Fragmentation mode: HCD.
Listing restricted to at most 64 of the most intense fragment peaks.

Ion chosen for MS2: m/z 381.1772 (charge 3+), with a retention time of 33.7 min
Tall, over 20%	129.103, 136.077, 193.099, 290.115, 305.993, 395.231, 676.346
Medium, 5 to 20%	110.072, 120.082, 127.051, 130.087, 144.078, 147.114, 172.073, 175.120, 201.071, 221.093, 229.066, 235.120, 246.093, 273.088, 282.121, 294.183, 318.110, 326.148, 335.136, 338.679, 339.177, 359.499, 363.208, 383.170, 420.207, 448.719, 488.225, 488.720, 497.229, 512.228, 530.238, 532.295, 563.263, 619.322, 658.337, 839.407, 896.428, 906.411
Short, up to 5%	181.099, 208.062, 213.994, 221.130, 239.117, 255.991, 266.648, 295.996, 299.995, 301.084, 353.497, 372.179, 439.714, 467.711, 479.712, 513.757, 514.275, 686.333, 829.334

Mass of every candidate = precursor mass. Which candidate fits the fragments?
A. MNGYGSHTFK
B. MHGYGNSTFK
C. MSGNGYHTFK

MNGYGSHTFK, candidate A. Ion matches (b and y): 13 for A, 3 for B and 5 for C.

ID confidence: 99%
Fragment ions:
- 110.072: imm(H)
- 120.082: imm(F)
- 129.103: y1-H2O
- 130.087: y1-NH3
- 136.077: imm(Y)
- 144.078: NG-CO internal
- 147.114: y1
- 172.073: NG internal
- 193.099: GY-CO internal
- 221.093: GY internal
- 229.066: b2-NH3
- 239.117: HT internal
- 246.093: b2
- 266.648: y4 2+
- 282.121: GSH internal
- 294.183: y2
- 326.148: SHT internal
- 335.136: NGY internal
- 338.679: y6 2+
- 383.170: GSHT internal
- 395.231: y3
- 420.207: y7 2+
- 439.714: y8-H2O 2+
- 448.719: y8 2+
- 497.229: y9-NH3 2+
- 514.275: y4-H2O
- 532.295: y4
- 619.322: y5
- 658.337: y6-H2O
- 676.346: y6
- 839.407: y7
- 896.428: y8